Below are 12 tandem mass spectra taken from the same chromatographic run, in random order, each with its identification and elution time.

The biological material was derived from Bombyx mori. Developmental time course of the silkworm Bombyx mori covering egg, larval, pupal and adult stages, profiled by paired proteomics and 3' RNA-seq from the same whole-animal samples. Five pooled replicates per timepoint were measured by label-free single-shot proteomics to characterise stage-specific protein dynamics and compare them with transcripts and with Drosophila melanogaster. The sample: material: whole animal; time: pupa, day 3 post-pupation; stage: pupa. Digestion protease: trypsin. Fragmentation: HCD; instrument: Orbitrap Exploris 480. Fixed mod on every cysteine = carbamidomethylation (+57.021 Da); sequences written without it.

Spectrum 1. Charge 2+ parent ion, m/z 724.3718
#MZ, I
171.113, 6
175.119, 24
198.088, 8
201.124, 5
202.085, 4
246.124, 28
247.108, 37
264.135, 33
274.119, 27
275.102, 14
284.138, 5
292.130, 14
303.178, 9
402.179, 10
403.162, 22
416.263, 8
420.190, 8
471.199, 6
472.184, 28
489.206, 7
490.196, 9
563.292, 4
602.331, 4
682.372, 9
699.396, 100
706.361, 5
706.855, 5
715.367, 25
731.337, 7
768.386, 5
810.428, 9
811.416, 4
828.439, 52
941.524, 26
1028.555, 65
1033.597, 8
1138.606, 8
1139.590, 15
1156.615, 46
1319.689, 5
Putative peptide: QYQSIEPWLQR
Reliability: near certain
Alternatives: nothing close
Labelled peaks:
699.40 → y5
1028.56 → y8
828.44 → y6
1156.62 → y9
264.14 → a2
274.12 → b2-18
941.52 → y7
715.37 → parent-18^2
175.12 → y1
403.16 → b3-17
1139.59 → y9-17
292.13 → b2
275.10 → b2-17
402.18 → b3-18
682.37 → y5-17
810.43 → y6-18
490.20 → b4-17
303.18 → y2
416.26 → y3
420.19 → b3
1138.61 → y9-18
731.34 → b6-18
489.21 → b4-18
1319.69 → y10
284.14 → int. PW
201.12 → int. SI
811.42 → y6-17
Elution time: 81.0 minutes

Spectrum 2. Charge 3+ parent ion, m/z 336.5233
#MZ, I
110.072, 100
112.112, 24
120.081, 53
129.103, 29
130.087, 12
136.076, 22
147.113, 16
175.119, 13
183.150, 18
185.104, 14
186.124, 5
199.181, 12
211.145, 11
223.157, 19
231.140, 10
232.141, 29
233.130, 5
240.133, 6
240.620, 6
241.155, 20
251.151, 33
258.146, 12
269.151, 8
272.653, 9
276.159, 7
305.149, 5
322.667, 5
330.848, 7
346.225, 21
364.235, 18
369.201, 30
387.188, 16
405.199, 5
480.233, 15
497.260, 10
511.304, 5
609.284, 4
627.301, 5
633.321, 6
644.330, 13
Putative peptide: HLLFQHGR
Reliability: near certain
Alternatives: nothing close
Labelled peaks:
110.07 → immonium H
120.08 → immonium F
251.15 → b2
369.20 → y3
232.14 → y2
346.23 → b3-18
223.16 → a2
364.24 → b3
480.23 → y4-17
185.10 → y3^2
175.12 → y1
644.33 → y5
497.26 → y4
330.85 → parent-17^3
240.62 → y4-17^2
511.30 → b4
627.30 → y5-17
322.67 → y5^2
Elution time: 34.2 minutes

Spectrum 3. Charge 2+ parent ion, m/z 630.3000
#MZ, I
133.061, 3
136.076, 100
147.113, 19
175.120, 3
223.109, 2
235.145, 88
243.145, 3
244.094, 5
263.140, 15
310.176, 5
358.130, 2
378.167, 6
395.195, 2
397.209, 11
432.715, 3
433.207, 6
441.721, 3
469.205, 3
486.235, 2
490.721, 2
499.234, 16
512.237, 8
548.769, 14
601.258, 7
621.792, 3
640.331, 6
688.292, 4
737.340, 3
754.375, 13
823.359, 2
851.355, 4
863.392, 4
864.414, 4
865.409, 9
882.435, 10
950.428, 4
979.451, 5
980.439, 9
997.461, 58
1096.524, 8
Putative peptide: YVDQNKDSYK
Reliability: near certain
Alternatives: nothing close
Labelled peaks:
136.08 → immonium Y
235.15 → a2
997.46 → y8
147.11 → y1
499.23 → y8^2
263.14 → b2
548.77 → y9^2
754.38 → y6
397.21 → y3
882.44 → y7
980.44 → y8-17
865.41 → y7-17
512.24 → y4
1096.52 → y9
640.33 → y5
433.21 → y7-17^2
378.17 → b3
244.09 → int. DQ
979.45 → y8-18
310.18 → y2
863.39 → b7
950.43 → b8
432.72 → y7-18^2
621.79 → parent-17^2
441.72 → y7^2
243.15 → int. NK
490.72 → y8-17^2
486.24 → int. DQNK
Elution time: 21.2 minutes

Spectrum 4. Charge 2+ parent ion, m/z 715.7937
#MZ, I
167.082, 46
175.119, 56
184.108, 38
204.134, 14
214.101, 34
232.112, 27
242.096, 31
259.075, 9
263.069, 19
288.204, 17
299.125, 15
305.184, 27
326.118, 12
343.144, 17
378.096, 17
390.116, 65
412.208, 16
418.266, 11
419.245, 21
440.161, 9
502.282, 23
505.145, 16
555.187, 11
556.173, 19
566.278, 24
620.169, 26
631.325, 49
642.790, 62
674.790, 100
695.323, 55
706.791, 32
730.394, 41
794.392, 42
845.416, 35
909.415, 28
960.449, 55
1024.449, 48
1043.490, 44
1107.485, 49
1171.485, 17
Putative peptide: QMM(ox)DDVEM(ox)MIR
Reliability: very likely
Alternatives: QMM(ox)DDVEMM(ox)IR [long shot]
The fragments leave the site open.
Labelled peaks, assuming the first:
390.12 → b3-17
175.12 → y1
960.45 → y8-64
695.32 → y5
1107.49 → y9-64
631.33 → y5-64
1024.45 → y8
794.39 → y6
730.39 → y6-64
845.42 → y7-64
706.79 → parent-18^2
242.10 → b2-18
909.42 → y7
232.11 → a2
620.17 → b5-17
566.28 → y4
502.28 → y4-64
419.25 → y3
1171.49 → y9
378.10 → int. M(ox)DD
288.20 → y2
343.14 → b3-64
505.15 → b4-17
Elution time: 70.9 minutes

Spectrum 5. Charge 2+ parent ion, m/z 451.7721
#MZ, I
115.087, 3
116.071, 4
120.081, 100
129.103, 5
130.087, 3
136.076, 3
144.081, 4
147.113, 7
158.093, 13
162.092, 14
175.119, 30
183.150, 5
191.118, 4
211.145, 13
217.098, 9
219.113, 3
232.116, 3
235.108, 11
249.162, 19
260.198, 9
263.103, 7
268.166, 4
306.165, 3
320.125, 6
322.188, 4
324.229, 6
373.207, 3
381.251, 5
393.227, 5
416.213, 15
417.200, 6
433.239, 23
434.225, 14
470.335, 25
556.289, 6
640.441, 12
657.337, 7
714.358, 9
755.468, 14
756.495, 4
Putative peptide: FDGLPLIK
Reliability: near certain
Alternatives: nothing close
Labelled peaks:
120.08 → immonium F
470.34 → y4
755.47 → y7
211.15 → int. LP
640.44 → y6
235.11 → a2
260.20 → y2
263.10 → b2
147.11 → y1
320.13 → b3
324.23 → int. LPL
183.15 → int. LP-28
381.25 → int. GLPL
129.10 → y1-18
268.17 → int. GLP
130.09 → y1-17
Elution time: 91.5 minutes

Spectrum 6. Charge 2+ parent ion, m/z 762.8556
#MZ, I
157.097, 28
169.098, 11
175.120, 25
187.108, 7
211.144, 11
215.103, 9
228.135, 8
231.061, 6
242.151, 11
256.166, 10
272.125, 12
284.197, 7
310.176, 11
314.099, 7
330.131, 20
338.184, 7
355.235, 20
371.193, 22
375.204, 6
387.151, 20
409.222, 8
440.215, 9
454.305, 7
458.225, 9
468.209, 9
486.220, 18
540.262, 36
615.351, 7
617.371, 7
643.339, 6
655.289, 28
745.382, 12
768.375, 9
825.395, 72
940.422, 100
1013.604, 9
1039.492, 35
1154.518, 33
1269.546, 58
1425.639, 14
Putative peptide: VGVDDVDGIDMAYR
Reliability: near certain
Alternatives: nothing close
Labelled peaks:
940.42 → y8
825.40 → y7
1269.55 → y11
540.26 → y4
1039.49 → y9
1154.52 → y10
655.29 → y5
157.10 → b2
175.12 → y1
371.19 → b4
387.15 → int. GVDD
330.13 → int. VDD
486.22 → b5
1425.64 → y13
272.13 → int. GVD
256.17 → b3
215.10 → int. VD
768.38 → y6
468.21 → b5-18
458.23 → a5
409.22 → y3
187.11 → int. VD-28
338.18 → y2
231.06 → int. DD
Elution time: 83.2 minutes

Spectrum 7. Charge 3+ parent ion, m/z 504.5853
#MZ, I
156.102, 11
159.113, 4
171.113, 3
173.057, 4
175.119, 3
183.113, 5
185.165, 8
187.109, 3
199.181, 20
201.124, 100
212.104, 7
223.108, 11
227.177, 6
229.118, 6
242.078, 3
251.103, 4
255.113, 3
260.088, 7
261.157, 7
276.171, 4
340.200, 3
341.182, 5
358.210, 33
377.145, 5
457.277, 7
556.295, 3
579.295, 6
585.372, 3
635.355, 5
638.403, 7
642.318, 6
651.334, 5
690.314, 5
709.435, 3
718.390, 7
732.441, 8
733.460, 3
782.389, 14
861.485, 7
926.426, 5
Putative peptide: DIGDSYEFKVPNK
Reliability: near certain
Alternatives: nothing close
Labelled peaks:
201.12 → a2
358.21 → y3
223.11 → int. SY-28
732.44 → y6
861.49 → y7
212.10 → int. PN
261.16 → y2
457.28 → y4
260.09 → int. GDS
642.32 → y11^2
229.12 → b2
341.18 → y3-17
276.17 → int. FK
173.06 → int. GD
251.10 → int. SY
585.37 → y5
171.11 → int. IG
242.08 → int. GDS-18
340.20 → y3-18
556.30 → y9^2
Elution time: 67.3 minutes

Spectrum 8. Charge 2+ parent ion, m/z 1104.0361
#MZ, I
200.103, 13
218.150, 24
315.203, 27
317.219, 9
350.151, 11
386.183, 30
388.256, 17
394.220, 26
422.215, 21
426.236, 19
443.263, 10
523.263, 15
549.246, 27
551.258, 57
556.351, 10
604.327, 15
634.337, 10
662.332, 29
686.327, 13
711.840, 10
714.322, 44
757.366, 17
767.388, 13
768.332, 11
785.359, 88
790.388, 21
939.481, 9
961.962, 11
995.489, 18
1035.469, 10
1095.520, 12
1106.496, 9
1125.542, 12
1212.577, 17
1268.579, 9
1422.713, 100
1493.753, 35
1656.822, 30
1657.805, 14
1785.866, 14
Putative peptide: GLNHEYAPISGEATYTDAVAK
Reliability: near certain
Alternatives: nothing close
Labelled peaks:
1422.71 → y14
785.36 → b7
551.26 → b5
714.32 → b6
1493.75 → y15
1656.82 → y16
394.22 → a4
218.15 → y2
422.22 → b4
995.49 → b9
1212.58 → y12
757.37 → a7
388.26 → y4
523.26 → a5
604.33 → y6
1785.87 → y17
686.33 → a6
767.39 → y7
1125.54 → y11
1095.52 → parent-17^2
768.33 → b7-17
961.96 → y18^2
711.84 → b14-18^2
317.22 → y3
939.48 → y9
Elution time: 66.7 minutes

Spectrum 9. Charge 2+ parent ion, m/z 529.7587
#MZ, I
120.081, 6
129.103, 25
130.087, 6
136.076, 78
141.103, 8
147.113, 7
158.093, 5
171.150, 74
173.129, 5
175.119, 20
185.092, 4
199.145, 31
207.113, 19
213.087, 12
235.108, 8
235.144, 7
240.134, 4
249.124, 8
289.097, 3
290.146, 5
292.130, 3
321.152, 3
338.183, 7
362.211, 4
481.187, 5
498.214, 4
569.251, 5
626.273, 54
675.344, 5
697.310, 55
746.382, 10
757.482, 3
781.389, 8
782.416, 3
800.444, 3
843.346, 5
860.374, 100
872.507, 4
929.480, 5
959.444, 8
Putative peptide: VVYAGACYR
Reliability: near certain
Alternatives: nothing close
Labelled peaks:
860.37 → y7
136.08 → immonium Y
171.15 → a2
697.31 → y6
626.27 → y5
199.15 → b2
175.12 → y1
207.11 → int. YA-28
959.44 → y8
235.11 → int. YA
338.18 → y2
481.19 → y3-17
158.09 → y1-17
569.25 → y4
843.35 → y7-17
362.21 → b3
498.21 → y3
292.13 → int. YAG
289.10 → int. GAC
Elution time: 43.0 minutes

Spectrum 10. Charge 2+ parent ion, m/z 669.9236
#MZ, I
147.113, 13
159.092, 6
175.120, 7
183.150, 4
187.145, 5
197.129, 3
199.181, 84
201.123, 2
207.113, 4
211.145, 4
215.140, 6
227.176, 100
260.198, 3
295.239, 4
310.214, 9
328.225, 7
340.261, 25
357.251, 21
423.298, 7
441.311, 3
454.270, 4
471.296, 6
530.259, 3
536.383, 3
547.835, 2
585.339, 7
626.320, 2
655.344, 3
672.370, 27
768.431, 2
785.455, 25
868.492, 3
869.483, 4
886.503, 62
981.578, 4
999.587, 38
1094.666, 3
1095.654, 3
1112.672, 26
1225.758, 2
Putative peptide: LLLLTLSNNPLK
Reliability: near certain
Alternatives: nothing close
Labelled peaks:
227.18 → b2
199.18 → a2
886.50 → y8
999.59 → y9
672.37 → y6
1112.67 → y10
785.46 → y7
340.26 → b3
357.25 → y3
147.11 → y1
310.21 → int. LLT-18
585.34 → y5
328.23 → int. LLT
471.30 → y4
215.14 → int. LT
187.15 → int. LT-28
183.15 → int. PL-28
981.58 → y9-18
211.15 → int. PL
869.48 → y8-17
454.27 → y4-17
1095.65 → y10-17
441.31 → int. LLLT
868.49 → y8-18
260.20 → y2
655.34 → y6-17
1094.67 → y10-18
536.38 → b5-18
197.13 → int. LT-18
1225.76 → y11
201.12 → int. LS
768.43 → y7-17
547.84 → y10-18^2
Elution time: 108.2 minutes

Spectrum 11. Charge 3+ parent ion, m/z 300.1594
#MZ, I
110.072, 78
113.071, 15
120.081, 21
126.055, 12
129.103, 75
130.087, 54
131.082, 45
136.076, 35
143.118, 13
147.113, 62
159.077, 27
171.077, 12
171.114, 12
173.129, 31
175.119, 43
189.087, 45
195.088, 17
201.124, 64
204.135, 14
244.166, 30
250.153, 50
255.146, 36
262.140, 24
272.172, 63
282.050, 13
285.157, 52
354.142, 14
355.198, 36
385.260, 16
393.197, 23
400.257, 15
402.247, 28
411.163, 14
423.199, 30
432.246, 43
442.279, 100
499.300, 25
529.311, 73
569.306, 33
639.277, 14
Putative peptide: ISEHGLDK
Reliability: near certain
Alternatives: nothing close
Labelled peaks:
110.07 → immonium H
129.10 → y1-18
201.12 → b2
147.11 → y1
130.09 → y1-17
285.16 → y5^2
432.25 → y4
569.31 → y5
173.13 → a2
423.20 → int. HGLD
262.14 → y2
393.20 → y7^2
354.14 → int. SEH
411.16 → int. SEHG
Elution time: 25.7 minutes

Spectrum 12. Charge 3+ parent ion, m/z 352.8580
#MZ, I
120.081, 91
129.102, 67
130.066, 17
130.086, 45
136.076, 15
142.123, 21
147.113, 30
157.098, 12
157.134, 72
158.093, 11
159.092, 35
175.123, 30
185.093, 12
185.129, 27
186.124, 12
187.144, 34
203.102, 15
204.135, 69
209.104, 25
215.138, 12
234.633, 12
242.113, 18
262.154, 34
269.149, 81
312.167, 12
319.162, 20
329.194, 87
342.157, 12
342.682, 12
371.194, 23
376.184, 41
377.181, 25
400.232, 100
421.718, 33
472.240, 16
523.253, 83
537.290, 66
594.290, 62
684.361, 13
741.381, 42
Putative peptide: ITTGFHAPGR
Reliability: near certain
Alternatives: nothing close
Labelled peaks:
400.23 → y4
120.08 → immonium F
329.19 → y3
269.15 → y5^2
537.29 → y5
741.38 → y7
187.14 → a2
421.72 → y8^2
209.10 → int. HA
371.19 → y7^2
472.24 → y9^2
203.10 → int. TT
684.36 → y6
342.16 → int. GFH
185.09 → int. TT-18
215.14 → b2
312.17 → y3-17
342.68 → y6^2
158.09 → y1-17
Elution time: 41.6 minutes